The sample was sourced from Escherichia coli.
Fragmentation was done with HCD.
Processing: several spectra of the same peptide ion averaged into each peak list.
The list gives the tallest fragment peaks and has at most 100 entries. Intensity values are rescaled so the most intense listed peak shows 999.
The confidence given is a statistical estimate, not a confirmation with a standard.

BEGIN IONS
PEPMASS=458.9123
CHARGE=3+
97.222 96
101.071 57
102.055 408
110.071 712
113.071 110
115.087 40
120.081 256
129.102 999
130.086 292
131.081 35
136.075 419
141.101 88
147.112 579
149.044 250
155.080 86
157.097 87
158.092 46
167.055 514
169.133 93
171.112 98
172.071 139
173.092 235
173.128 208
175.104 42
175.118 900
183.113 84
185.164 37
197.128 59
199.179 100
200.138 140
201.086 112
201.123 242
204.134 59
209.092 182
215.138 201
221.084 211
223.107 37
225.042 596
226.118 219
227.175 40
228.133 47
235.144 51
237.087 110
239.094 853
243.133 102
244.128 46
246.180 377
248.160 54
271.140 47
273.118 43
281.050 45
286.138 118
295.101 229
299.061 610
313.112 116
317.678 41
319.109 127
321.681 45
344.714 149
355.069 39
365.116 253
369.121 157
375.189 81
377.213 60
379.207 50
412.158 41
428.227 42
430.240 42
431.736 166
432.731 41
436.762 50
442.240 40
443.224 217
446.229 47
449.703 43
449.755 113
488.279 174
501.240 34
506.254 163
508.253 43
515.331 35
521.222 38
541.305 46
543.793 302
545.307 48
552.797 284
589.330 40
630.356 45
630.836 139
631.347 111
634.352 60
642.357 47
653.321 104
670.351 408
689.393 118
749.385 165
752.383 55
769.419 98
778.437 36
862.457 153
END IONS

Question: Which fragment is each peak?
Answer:
y1: 175.118
y3: 377.213
y4: 506.254
y5: 634.352
y5++: 317.678
y6: 749.385
y6++: 375.189
y7: 862.457
y7++: 431.736
y8++: 488.279
y9++: 552.797
y11++: 630.836
b2: 172.071
b3: 271.140
y1-NH3: 158.092
y9-H2O++: 543.793
imm. E: 102.055
y11++ M+1: 631.347

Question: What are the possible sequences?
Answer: NGVELLDKETTR
Confidence: secure

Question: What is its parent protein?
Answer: LPS-assembly lipoprotein LptE (lptE, P0ADC1), residues 58 to 69.